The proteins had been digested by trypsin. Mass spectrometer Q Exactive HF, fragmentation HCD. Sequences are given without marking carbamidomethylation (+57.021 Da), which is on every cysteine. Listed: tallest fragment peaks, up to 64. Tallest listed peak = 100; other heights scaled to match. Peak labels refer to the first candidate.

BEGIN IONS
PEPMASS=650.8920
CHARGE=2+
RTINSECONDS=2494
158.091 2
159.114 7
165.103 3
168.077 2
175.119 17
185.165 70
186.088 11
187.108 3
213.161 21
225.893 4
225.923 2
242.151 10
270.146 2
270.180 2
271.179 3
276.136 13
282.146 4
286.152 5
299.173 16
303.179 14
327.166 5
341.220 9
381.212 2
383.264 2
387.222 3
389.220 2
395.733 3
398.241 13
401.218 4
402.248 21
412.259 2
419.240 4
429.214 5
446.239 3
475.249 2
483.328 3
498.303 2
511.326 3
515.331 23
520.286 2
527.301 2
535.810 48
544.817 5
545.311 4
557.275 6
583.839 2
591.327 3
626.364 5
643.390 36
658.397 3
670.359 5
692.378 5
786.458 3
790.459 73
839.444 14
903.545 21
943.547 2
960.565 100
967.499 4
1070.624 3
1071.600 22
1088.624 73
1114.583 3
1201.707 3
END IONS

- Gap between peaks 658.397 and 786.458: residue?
  That is a gap of 128.061, so it matches glutamine (Q) (residue mass 128.059).

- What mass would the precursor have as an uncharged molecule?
  1299.769 Da. Working: subtract the proton mass 1.00728 from the m/z, then multiply by 2.

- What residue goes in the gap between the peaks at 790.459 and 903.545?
  Measured gap 113.086 versus residue mass 113.084: a match to leucine or isoleucine (L/I).

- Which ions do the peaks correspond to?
  158.091: y1-NH3+, 175.119: y1+, 185.165: a2+, 186.088: internal QG, 213.161: b2+, 242.151: internal IQ, 276.136: internal FQ, 286.152: y2-NH3+, 299.173: internal IQG, 303.179: y2+, 341.220: b3+, 381.212: b4-NH3+, 387.222: y6-NH3++, 389.220: internal LFQ, 395.733: y6++, 398.241: b4+, 402.248: y3+, 412.259: internal IQGL, 446.239: internal QGLF, 483.328: a5+, 498.303: y4-NH3+, 511.326: b5+, 515.331: y4+, 544.817: y9++, 626.364: y5-NH3+, 643.390: y5+, 658.397: b6+, 786.458: b7+, 790.459: y6+, 903.545: y7+, 943.547: y8-NH3+, 960.565: y8+, 1071.600: y9-NH3+, 1088.624: y9+, 1201.707: y10+

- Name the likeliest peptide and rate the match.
  - VIQGLFQIVQR (confidence 0.99)

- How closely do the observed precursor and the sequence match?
  Calculation gives m/z 650.8904, hence an error of +2.4 ppm.

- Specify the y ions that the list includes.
  y1, y2, y3, y4, y5, y6, y7, y8, y9 and y10.

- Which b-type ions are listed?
  b2, b3, b4, b5, b6 and b7.